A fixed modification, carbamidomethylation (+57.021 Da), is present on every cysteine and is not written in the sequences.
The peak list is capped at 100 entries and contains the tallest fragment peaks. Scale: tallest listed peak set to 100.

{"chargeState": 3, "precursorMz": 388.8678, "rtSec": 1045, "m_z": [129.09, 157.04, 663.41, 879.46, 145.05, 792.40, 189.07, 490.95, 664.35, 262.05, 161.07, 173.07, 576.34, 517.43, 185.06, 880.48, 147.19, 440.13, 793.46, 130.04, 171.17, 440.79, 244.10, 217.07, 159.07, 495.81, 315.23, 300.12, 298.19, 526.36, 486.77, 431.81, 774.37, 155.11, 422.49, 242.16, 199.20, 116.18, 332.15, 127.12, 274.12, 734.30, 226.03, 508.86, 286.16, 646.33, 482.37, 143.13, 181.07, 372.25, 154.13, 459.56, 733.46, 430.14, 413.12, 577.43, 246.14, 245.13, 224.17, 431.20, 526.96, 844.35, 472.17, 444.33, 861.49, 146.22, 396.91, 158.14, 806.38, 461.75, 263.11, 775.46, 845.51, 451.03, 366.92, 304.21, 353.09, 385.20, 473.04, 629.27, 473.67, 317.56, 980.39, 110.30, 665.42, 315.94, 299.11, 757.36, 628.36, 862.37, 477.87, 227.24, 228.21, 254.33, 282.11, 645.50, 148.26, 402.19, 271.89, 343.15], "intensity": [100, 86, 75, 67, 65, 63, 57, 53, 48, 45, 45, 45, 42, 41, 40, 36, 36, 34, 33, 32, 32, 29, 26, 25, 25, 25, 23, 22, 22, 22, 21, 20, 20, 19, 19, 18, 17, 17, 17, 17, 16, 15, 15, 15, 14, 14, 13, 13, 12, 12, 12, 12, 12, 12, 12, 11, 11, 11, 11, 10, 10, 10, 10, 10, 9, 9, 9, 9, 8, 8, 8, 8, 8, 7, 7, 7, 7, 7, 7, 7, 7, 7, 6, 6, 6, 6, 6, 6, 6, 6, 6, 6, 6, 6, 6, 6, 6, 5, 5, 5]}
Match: IATSESWKDK (confident)
Modified residues: none
Monoisotopic mass: 1163.5823 Da
Precursor error: -0.6 ppm
Bond coverage: 8 of 9
Peak identities: y1-H2O 129.09; y5 663.41; y7 879.46; y6 792.40; y8 2+ 490.95; y2 262.05; y4 576.34; b2 185.06; y7 isotope 880.48; y1 147.19; y7 2+ 440.13; y6 isotope 793.46; imm(W) 159.07; y9 2+ 526.36; y5 2+ 332.15; b3 286.16; y5-NH3 646.33; y3-H2O 372.25; y4 isotope 577.43; y6 2+ 396.91; y8 980.39; b7-H2O 757.36

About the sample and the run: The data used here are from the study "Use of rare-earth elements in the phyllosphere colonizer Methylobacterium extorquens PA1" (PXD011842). The specimen is from Methylorubrum extorquens PA1. Sample details: strain: PA1; material: bacterial cells. For digestion, trypsin was used. Instrument used: Orbitrap Fusion. Fragmentation used: HCD. Fragment masses are of low resolution, good to about 0.5 m/z.